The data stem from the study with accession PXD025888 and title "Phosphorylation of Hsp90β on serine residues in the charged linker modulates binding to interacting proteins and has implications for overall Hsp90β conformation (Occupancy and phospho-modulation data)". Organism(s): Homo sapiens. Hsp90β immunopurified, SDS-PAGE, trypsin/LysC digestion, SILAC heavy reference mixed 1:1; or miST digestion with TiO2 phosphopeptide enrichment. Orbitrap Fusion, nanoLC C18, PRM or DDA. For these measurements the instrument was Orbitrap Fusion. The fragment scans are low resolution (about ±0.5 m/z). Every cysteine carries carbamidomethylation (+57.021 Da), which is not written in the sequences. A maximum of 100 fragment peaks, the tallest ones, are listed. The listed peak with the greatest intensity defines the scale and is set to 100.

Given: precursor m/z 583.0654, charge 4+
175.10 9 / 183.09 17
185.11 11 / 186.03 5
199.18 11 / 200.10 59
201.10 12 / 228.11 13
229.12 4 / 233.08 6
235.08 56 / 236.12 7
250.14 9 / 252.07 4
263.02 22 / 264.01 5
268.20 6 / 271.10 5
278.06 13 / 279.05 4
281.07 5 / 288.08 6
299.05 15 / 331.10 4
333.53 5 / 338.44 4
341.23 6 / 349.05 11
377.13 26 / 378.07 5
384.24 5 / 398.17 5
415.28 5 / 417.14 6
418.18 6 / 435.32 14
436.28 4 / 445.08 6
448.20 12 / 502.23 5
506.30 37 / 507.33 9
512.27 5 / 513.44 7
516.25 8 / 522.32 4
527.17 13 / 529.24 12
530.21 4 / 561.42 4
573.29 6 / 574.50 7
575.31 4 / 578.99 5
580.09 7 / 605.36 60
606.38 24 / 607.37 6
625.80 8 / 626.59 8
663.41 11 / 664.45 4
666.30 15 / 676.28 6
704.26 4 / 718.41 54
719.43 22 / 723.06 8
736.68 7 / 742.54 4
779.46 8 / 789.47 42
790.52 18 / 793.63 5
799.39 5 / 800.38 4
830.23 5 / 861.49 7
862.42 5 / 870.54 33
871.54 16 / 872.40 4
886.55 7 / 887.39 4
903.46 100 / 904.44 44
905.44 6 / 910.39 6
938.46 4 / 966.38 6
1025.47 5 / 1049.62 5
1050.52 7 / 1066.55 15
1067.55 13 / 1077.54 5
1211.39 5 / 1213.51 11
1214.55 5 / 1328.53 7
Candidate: NLILK[+8.0142]PGGSLDGMDMLHNFLK[+8.0142], 99%
Mods: a heavy SILAC label on K5 and a heavy SILAC label on K21; Elemental formula: C91[13C]12H169N23[15N]4O29S2; Calculated mass: 2328.2305 Da; Error: +0.9 ppm; Species: Homo sapiens; Order taken from the database: N1-L2, P6-G7, G8-L10, G12-M13, L20-K21
Peaks accounted for: 268.20 is y2 | 415.28 is y3 | 529.24 is y4 | 666.30 is y5 | 779.46 is y6 | 910.39 is y7 | 1025.47 is y8 | 1213.51 is y10 | 1328.53 is y11 | 793.63 is y14++ | 870.54 is y16++ | 938.46 is y17++ | 228.11 is b2 | 341.23 is b3 | 250.14 is y2-H2O | 200.10 is a2 | 530.21 is y4 isotope | 1214.55 is y10 isotope